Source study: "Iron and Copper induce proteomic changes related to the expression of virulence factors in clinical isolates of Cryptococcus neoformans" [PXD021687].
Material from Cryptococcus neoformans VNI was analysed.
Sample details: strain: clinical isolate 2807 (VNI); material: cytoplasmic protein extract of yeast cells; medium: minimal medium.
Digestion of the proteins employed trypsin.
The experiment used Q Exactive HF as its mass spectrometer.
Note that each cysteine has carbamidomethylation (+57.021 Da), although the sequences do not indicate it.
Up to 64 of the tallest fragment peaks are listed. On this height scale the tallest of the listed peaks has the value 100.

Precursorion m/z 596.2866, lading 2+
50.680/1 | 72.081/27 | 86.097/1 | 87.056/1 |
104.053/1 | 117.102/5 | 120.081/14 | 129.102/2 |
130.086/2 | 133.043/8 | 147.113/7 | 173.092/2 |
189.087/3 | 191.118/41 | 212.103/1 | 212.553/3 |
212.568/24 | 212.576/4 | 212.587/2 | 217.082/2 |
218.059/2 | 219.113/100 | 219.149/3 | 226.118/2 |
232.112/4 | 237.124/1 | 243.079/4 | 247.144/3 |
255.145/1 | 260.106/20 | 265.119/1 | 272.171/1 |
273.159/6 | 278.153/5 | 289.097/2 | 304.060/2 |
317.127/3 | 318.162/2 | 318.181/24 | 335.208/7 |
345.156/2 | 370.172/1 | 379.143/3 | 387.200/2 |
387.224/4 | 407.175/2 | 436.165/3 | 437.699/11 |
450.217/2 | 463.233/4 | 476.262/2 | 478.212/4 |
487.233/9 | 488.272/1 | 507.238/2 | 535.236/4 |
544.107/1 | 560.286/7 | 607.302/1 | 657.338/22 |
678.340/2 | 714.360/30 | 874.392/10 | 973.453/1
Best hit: AFVCGPPGQMK
Confidence: 0.99
Close rivals: n/a
Calculated mass: 1190.5576 Da
Error: +0.8 ppm
Intensity explained: 79%
Backbone bonds with an ion: 8 of 10
From protein: cytochrome-b5 reductase (CNAG_05462, J9VWT4)
Residues: 311-321
Annotation:
| m/z | ion |
|---|---|
| 147.113 | y1 +K |
| 278.153 | y2 +M |
| 463.233 | y4 +GQ |
| 560.286 | y5 +P |
| 657.338 | y6 +P |
| 714.360 | y7 +G |
| 874.392 | y8 +C |
| 437.699 | y8++ |
| 973.453 | y9 +V |
| 487.233 | y9++ |
| 219.113 | b2 +AF |
| 318.181 | b3 +V |
| 478.212 | b4 +C |
| 535.236 | b5 +G |
| 129.102 | y1-H2O |
| 130.086 | y1-NH3 |
| 191.118 | a2 |
| 450.217 | a4 |
| 507.238 | a5 |
| 218.059 | int CG |
| 219.149 | int FV-CO |
| 232.112 | int VC-CO |
| 247.144 | int FV |
| 260.106 | int VC |
| 317.127 | int VCG |
| 407.175 | int FVC |
| 72.081 | V immonium |
| 104.053 | M immonium |
| 120.081 | F immonium |
| 133.043 | C(cam) immonium |